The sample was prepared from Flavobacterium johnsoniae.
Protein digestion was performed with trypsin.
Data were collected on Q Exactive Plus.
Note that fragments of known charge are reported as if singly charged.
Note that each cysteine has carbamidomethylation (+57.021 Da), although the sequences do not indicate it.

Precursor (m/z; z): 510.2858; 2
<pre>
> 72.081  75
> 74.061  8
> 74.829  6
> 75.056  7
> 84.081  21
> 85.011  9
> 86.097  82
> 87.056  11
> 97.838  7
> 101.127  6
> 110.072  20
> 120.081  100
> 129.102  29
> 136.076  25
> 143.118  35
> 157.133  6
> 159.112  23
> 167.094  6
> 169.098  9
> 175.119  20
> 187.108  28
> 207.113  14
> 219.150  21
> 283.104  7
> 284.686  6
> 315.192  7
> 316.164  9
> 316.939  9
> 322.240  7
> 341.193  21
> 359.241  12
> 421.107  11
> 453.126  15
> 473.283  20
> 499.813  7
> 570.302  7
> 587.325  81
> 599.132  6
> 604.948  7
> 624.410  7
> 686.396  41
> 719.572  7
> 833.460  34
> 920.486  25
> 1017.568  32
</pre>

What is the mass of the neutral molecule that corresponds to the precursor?
Applying (m/z − 1.00728) × 2 yields 1018.557 Da.

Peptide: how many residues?
It has 9 residues.

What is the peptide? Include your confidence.
1. VSFVNNALR, probability 99%

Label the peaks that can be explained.
mz,ion
120.081,immonium F
86.097,immonium L/I
587.325,y5
72.081,immonium V
686.396,y6
833.460,y7
187.108,b2
920.486,y8
159.112,a2
175.119,y1
473.283,y4
359.241,y3
87.056,immonium N
169.098,b2-H2O
316.164,b3-H2O
570.302,y5-NH3

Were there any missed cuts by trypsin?
Count: 0.